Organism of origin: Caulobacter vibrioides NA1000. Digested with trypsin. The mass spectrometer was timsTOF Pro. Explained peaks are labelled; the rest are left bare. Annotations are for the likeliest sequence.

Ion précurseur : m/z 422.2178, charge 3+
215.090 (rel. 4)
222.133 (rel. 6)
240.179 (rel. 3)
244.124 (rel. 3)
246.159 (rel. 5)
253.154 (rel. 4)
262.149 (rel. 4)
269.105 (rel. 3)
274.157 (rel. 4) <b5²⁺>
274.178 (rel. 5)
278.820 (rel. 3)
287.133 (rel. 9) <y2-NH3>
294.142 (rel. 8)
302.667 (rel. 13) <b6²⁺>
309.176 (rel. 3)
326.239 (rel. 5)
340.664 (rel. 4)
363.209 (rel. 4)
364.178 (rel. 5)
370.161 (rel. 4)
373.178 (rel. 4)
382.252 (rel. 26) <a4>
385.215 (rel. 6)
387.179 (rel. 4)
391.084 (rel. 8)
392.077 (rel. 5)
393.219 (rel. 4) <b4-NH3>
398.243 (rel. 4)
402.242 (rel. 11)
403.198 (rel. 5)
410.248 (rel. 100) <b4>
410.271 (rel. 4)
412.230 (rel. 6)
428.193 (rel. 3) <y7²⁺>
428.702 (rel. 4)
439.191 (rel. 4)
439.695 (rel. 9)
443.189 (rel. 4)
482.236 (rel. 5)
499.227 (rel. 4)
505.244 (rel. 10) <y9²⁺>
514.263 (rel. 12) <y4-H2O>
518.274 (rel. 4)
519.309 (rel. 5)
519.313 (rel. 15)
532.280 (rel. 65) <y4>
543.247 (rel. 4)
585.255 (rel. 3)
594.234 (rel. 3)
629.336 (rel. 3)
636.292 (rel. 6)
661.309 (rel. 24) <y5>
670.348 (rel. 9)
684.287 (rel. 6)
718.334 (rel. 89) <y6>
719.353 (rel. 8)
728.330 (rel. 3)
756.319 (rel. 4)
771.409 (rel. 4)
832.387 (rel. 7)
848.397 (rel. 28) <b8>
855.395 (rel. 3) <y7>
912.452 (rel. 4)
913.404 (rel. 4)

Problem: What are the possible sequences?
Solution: RVPGHGEDLER
Chance of being right: 99%
Runners-up: n/a

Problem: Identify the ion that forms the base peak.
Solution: Peak at m/z 410.248, assigned b4: the first 4 residues (RVPG), charge 1+.

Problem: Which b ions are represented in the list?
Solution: b4, b5, b6 and b8.

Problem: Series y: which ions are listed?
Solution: y4, y5, y6, y7 and y9.